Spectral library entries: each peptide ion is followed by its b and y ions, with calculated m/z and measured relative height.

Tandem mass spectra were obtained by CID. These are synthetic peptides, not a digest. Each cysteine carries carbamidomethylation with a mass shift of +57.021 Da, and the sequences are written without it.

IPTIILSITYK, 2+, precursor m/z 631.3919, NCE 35
(211.144, 4%) b2
(306.174, 1%) y5 2+
(310.176, 4%) y2
(312.192, 6%) b3
(411.224, 5%) y3
(419.258, 1%) y7 2+
(425.276, 12%) b4
(475.800, 1%) y8 2+
(524.308, 6%) y4
(526.324, 2%) y9 2+
(538.360, 10%) b5
(574.850, 100%) y10 2+
(611.340, 21%) y5
(651.444, 5%) b6
(724.424, 32%) y6
(738.476, 1%) b7
(837.508, 48%) y7
(851.560, 1%) b8
(950.592, 15%) y8
(952.608, 1%) b9
(1051.640, 25%) y9
(1115.671, 1%) b10
(1148.693, 7%) y10

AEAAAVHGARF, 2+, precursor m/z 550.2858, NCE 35
(166.086, 1%) y1
(201.087, 8%) b2
(272.124, 11%) b3
(294.156, 7%) y5 2+
(322.187, 3%) y2
(343.161, 9%) b4
(343.690, 9%) y6 2+
(354.177, 1%) b8 2+
(379.209, 8%) y7 2+
(393.224, 3%) y3
(414.198, 9%) b5
(414.727, 17%) y8 2+
(450.246, 100%) y4
(467.746, 29%) b10 2+
(513.267, 9%) b6
(514.767, 6%) y10 2+
(587.305, 65%) y5
(650.326, 16%) b7
(686.373, 30%) y6
(707.347, 2%) b8
(757.410, 24%) y7
(778.384, 3%) b9
(828.448, 7%) y8
(899.485, 10%) y9
(934.485, 1%) b10
(1028.527, 1%) y10

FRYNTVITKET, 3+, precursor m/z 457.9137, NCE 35
(189.105, 1%) y3 2+
(239.629, 1%) y4 2+
(249.108, 1%) y2
(291.145, 1%) b4 2+
(296.171, 12%) y5 2+
(304.177, 1%) b2
(341.669, 7%) b5 2+
(345.705, 3%) y6 2+
(377.203, 38%) y3
(391.203, 61%) b6 2+
(396.229, 1%) y7 2+
(447.745, 6%) b7 2+
(467.240, 1%) b3
(478.251, 14%) y4
(498.269, 2%) b8 2+
(534.782, 1%) y9 2+
(562.317, 1%) b9 2+
(581.283, 2%) b4
(591.335, 100%) y5
(626.838, 4%) b10 2+
(682.331, 10%) b5
(690.403, 3%) y6
(781.399, 7%) b6
(791.451, 1%) y7
(894.483, 1%) b7
(995.531, 1%) b8

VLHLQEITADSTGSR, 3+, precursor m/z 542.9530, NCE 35
(160.090, 1%) y3 2+
(175.119, 7%) y1
(210.614, 1%) y4 2+
(213.160, 1%) b2
(232.155, 1%) b4 2+
(254.130, 2%) y5 2+
(262.151, 7%) y2
(296.184, 1%) b5 2+
(319.172, 62%) y3
(347.162, 9%) y7 2+
(350.219, 3%) b3
(360.706, 5%) b6 2+
(397.686, 30%) y8 2+
(417.248, 43%) b7 2+
(420.220, 35%) y4
(454.228, 10%) y9 2+
(463.303, 3%) b4
(467.771, 67%) b8 2+
(503.290, 71%) b9 2+
(507.252, 45%) y5
(518.749, 6%) y10 2+
(560.803, 79%) b10 2+
(582.778, 13%) y11 2+
(591.361, 7%) b5
(604.320, 62%) b11 2+
(622.279, 100%) y6
(654.843, 79%) b12 2+
(683.354, 16%) b13 2+
(693.316, 48%) y7
(707.850, 2%) y13 2+
(720.404, 23%) b6
(726.870, 13%) b14 2+
(764.392, 1%) y14 2+
(794.364, 43%) y8
(833.488, 39%) b7
(907.448, 1%) y9
(934.536, 17%) b8
(1005.573, 5%) b9
(1036.491, 1%) y10
(1120.600, 3%) b10
(1164.549, 1%) y11
(1207.632, 1%) b11

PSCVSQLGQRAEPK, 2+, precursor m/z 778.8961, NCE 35
(244.166, 19%) y2
(345.123, 6%) b3
(373.208, 2%) y3
(393.217, 1%) y7 2+
(444.191, 9%) b4
(444.245, 9%) y4
(531.223, 3%) b5
(557.277, 3%) b10 2+
(557.304, 3%) y10 2+
(592.796, 2%) b11 2+
(600.346, 9%) y5
(606.838, 1%) y11 2+
(657.317, 26%) b12 2+
(659.282, 5%) b6
(686.854, 15%) y12 2+
(705.843, 8%) b13 2+
(728.405, 6%) y6
(730.370, 16%) y13 2+
(772.366, 4%) b7
(785.426, 13%) y7
(829.387, 1%) b8
(898.510, 12%) y8
(957.446, 1%) b9
(1026.569, 5%) y9
(1113.547, 29%) b10
(1113.601, 29%) y10
(1184.584, 6%) b11
(1212.670, 4%) y11
(1313.627, 100%) b12
(1372.700, 1%) y12
(1410.679, 1%) b13
(1459.732, 1%) y13

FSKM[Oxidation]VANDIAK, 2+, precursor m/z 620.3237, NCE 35
(218.150, 10%) y2
(235.108, 3%) b2
(305.157, 1%) b5 2+
(316.174, 1%) y6 2+
(331.234, 29%) y3
(363.203, 24%) b3
(439.226, 3%) y8 2+
(446.261, 20%) y4
(455.210, 1%) b8 2+
(503.273, 100%) y9 2+
(510.238, 24%) b4
(546.790, 46%) y10 2+
(560.304, 19%) y5
(609.307, 23%) b5
(631.341, 57%) y6
(680.344, 14%) b6
(730.409, 56%) y7
(794.387, 8%) b7
(877.445, 100%) y8
(909.413, 32%) b8
(1005.540, 12%) y9
(1022.498, 16%) b9
(1092.572, 9%) y10
(1093.535, 23%) b10

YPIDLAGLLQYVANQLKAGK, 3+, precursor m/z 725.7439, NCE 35
(261.123, 8%) b2
(275.171, 5%) y3
(322.708, 2%) y6 2+
(374.207, 5%) b3
(403.266, 4%) y4
(415.248, 5%) y8 2+
(464.782, 3%) y9 2+
(489.234, 10%) b4
(516.350, 5%) y5
(546.314, 10%) y10 2+
(602.318, 10%) b5
(610.343, 11%) y11 2+
(644.409, 16%) y6
(666.885, 7%) y12 2+
(673.356, 14%) b6
(730.377, 1%) b7
(751.938, 37%) y14 2+
(758.452, 13%) y7
(787.457, 47%) y15 2+
(829.489, 24%) y8
(843.999, 31%) y16 2+
(901.512, 100%) y17 2+
(928.557, 11%) y9
(956.545, 5%) b9
(958.054, 98%) y18 2+
(986.549, 4%) b18 2+
(1015.060, 5%) b19 2+
(1084.604, 12%) b10
(1091.621, 8%) y10
(1219.679, 4%) y11
(1247.667, 5%) b11
(1332.763, 2%) y12
(1346.735, 2%) b12
(1417.773, 1%) b13
(1445.848, 1%) y13
(1502.869, 1%) y14
(1573.906, 1%) y15
(1659.874, 1%) b15

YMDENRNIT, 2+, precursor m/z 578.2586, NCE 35
(233.150, 2%) y2
(252.150, 1%) y4 2+
(295.111, 8%) b2
(309.172, 1%) y5 2+
(347.193, 2%) y3
(373.693, 1%) y6 2+
(405.166, 2%) b6 2+
(410.138, 7%) b3
(431.207, 3%) y7 2+
(462.187, 8%) b7 2+
(496.727, 9%) y8 2+
(503.294, 4%) y4
(518.729, 100%) b8 2+
(539.181, 6%) b4
(617.337, 5%) y5
(653.224, 2%) b5
(746.379, 8%) y6
(809.325, 6%) b6
(861.406, 28%) y7
(923.368, 7%) b7
(992.447, 1%) y8
(1036.452, 6%) b8

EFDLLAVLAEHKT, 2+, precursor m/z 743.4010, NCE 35
(248.160, 11%) y2
(277.118, 1%) b2
(385.219, 19%) y3
(392.145, 15%) b3
(399.229, 1%) y7 2+
(434.748, 1%) y8 2+
(491.290, 3%) y9 2+
(505.229, 12%) b4
(514.262, 17%) y4
(547.832, 11%) y10 2+
(585.299, 51%) y5
(605.346, 15%) y11 2+
(618.313, 23%) b5
(683.872, 12%) b12 2+
(689.350, 32%) b6
(698.383, 66%) y6
(788.419, 37%) b7
(797.452, 51%) y7
(868.489, 100%) y8
(901.503, 31%) b8
(972.540, 17%) b9
(981.573, 44%) y9
(1094.657, 8%) y10
(1101.583, 11%) b10
(1209.684, 10%) y11
(1238.642, 20%) b11
(1366.737, 1%) b12

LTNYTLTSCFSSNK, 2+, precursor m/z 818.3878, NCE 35
(261.156, 2%) y2
(329.182, 3%) b3
(348.188, 9%) y3
(415.179, 1%) y7 2+
(435.220, 16%) y4
(492.245, 11%) b4
(522.245, 1%) y9 2+
(572.769, 1%) y10 2+
(582.288, 12%) y5
(593.293, 11%) b5
(654.300, 1%) y11 2+
(706.377, 18%) b6
(711.322, 13%) y12 2+
(742.319, 29%) y6
(761.846, 5%) y13 2+
(807.425, 8%) b7
(829.351, 60%) y7
(894.457, 7%) b8
(930.399, 100%) y8
(1043.483, 57%) y9
(1054.487, 4%) b9
(1144.530, 69%) y10
(1201.556, 9%) b10
(1288.588, 8%) b11
(1307.594, 14%) y11
(1375.620, 2%) b12
(1421.637, 10%) y12
(1489.663, 4%) b13
(1522.684, 1%) y13

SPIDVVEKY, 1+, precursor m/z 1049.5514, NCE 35
(298.176, 2%) b3
(310.176, 3%) y2
(413.203, 29%) b4
(439.219, 6%) y3
(512.271, 70%) b5
(538.287, 17%) y4
(611.340, 81%) b6
(637.356, 24%) y5
(740.383, 100%) b7
(752.383, 25%) y6
(865.467, 7%) y7
(868.477, 88%) b8
(962.519, 2%) y8

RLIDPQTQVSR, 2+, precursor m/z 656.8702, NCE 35
(262.151, 1%) y2
(270.192, 1%) b2
(298.182, 1%) b5 2+
(361.219, 1%) y3
(362.211, 1%) b6 2+
(383.277, 2%) b3
(408.222, 1%) y7 2+
(412.735, 1%) b7 2+
(465.736, 1%) y8 2+
(489.278, 1%) y4
(498.303, 94%) b4
(522.278, 1%) y9 2+
(526.298, 1%) b9 2+
(569.814, 1%) b10 2+
(578.820, 1%) y10 2+
(590.326, 1%) y5
(595.356, 1%) b5
(718.384, 1%) y6
(723.415, 1%) b6
(815.437, 100%) y7
(824.462, 1%) b7
(930.464, 1%) y8
(952.521, 1%) b8
(1043.548, 1%) y9
(1051.589, 1%) b9
(1138.621, 1%) b10
(1156.632, 1%) y10